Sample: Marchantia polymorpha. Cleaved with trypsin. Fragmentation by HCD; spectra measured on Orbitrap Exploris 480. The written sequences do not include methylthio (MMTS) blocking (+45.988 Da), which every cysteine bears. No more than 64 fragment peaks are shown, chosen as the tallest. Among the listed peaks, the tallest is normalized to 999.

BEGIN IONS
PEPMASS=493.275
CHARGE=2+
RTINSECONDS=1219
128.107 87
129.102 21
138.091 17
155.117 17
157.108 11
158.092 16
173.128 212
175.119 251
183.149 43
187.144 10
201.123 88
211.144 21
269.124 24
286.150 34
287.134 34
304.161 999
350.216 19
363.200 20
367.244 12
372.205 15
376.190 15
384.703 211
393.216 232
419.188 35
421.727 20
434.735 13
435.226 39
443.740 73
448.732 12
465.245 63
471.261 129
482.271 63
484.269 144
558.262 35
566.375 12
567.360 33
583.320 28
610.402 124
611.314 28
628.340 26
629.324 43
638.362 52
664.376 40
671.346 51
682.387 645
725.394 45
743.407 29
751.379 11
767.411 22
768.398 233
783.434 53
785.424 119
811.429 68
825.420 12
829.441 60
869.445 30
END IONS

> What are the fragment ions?
175.119 = y1, 304.161 = y2, 419.188 = y3, 785.424 = y6, 393.216 = y6++, 443.740 = y7++, 201.123 = b2, 567.360 = b5, 682.387 = b6, 811.429 = b7, 157.108 = y1-H2O, 158.092 = y1-NH3, 286.150 = y2-H2O, 287.134 = y2-NH3, 558.262 = y4-NH3, 671.346 = y5-NH3, 767.411 = y6-H2O, 768.398 = y6-NH3, 384.703 = y6-NH3++, 869.445 = y7-NH3, 434.735 = y7-H2O++, 435.226 = y7-NH3++, 664.376 = b6-H2O, 173.128 = a2, 783.434 = a7, 484.269 = precursor-H2O++, 183.149 = internal PI-CO, 211.144 = internal PI, 367.244 = internal PIR, 482.271 = internal PIRD, 611.314 = internal PIRDE

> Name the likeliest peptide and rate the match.
1) VTPIRDER, probability 0.99

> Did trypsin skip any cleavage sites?
1 missed: after R5.

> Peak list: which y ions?
y1, y2, y3, y6 and y7.

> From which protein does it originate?
Kinesin motor domain-containing protein (AXG93_3242s1210, A0A176WHD9), residues 148 to 155 (other genes whose proteins hold it: 1).